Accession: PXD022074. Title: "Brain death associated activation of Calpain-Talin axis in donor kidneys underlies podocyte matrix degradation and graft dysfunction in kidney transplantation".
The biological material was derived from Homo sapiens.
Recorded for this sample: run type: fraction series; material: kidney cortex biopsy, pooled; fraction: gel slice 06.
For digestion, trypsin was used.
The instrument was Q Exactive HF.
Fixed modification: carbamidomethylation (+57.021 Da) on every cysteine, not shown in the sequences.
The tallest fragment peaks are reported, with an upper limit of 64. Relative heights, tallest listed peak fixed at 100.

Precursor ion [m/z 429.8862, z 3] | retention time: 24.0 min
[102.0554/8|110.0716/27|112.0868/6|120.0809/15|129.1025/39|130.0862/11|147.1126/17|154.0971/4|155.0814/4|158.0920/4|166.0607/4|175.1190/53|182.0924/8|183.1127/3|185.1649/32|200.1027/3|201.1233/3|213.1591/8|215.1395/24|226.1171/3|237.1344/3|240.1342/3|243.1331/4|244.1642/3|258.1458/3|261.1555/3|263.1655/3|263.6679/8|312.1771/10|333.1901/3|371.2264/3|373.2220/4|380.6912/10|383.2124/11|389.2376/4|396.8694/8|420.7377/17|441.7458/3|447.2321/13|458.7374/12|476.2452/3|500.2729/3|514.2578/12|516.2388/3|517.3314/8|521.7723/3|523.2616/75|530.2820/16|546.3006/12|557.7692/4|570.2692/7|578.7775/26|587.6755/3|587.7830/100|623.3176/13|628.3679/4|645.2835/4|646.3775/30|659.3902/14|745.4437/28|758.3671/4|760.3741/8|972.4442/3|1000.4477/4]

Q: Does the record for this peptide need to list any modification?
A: The answer is no.

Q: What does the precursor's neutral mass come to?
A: Applying (m/z − 1.00728) × 3 yields 1286.637 Da.

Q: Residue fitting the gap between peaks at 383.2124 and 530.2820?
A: Gap of 147.0696 observed, consistent with residue mass 147.0684 for phenylalanine (F).

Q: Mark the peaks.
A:
- 175.1190: y1
- 312.1771: y2
- 383.2124: y3
- 530.2820: y4
- 760.3741: y6
- 380.6912: y6²⁺
- 458.7374: y7²⁺
- 523.2616: y8²⁺
- 587.7830: y9²⁺
- 243.1331: b2
- 758.3671: b6
- 158.0920: y1-NH3
- 514.2578: y8-H2O²⁺
- 578.7775: y9-H2O²⁺
- 215.1395: a2
- 516.2388: int EERT
- 102.0554: imm E
- 110.0716: imm H
- 112.0868: imm R-NH3
- 120.0809: imm F

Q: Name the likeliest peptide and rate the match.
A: LEERTEFAHR
Match probability: 99%

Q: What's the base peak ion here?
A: That's y9²⁺ at m/z 587.7830, in other words the last 9 residues (EERTEFAHR), charge 2+.

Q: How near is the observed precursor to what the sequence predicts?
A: The calculated m/z equals 429.8862; accordingly, the error equals 0.0 ppm.

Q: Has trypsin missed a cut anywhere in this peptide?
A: The enzyme failed to cut after R4, giving a count of 1.

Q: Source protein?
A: Leucine-rich PPR motif-containing protein, mitochondrial (LRPPRC, P42704), residues 139 to 148.